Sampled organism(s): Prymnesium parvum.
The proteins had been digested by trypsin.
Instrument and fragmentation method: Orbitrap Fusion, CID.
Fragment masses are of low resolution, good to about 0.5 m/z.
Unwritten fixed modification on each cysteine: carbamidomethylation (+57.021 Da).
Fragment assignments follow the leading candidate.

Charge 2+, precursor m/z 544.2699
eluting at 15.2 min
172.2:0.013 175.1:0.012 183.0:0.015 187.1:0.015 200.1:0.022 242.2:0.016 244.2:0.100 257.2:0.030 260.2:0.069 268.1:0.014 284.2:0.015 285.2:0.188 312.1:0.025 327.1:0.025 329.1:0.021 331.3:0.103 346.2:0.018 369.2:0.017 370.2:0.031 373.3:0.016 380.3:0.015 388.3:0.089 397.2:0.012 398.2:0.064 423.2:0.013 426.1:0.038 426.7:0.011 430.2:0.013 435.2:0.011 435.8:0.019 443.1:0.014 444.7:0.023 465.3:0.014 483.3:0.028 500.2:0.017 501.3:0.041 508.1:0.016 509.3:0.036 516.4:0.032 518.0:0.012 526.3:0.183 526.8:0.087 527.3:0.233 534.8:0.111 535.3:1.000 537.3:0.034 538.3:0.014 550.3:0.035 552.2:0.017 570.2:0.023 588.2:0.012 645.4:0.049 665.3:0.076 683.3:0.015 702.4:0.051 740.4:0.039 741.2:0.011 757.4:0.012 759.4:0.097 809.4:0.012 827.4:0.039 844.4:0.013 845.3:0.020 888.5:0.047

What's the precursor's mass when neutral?
With 1.00728 as the proton mass, (m/z − 1.00728) × 2 = 1086.525 Da.

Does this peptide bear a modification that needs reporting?
None.

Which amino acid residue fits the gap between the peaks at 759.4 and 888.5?
The gap equals 129.1 and corresponds to glutamate (E), which has a residue mass of 129.0.

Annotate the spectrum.
mz,ion
244.2,y2 +PK
331.3,y3 +S
388.3,y4 +G
501.3,y5 +I
645.4,y7 +GS
702.4,y8 +G
759.4,y9 +G
888.5,y10 +E
444.7,y10²⁺
200.1,b2 +QA
329.1,b3 +E
370.2,y4-H2O
312.1,b3-NH3
426.1,b5-NH3
570.2,b7-NH3
740.4,b9-NH3
827.4,b10-NH3
535.3,precursor-H2O²⁺

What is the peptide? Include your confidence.
QAEGGGSIGSPK
Probability: 0.99

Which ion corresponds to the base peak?
m/z 535.3 corresponds to precursor-H2O²⁺, i.e. the whole peptide after loss of water.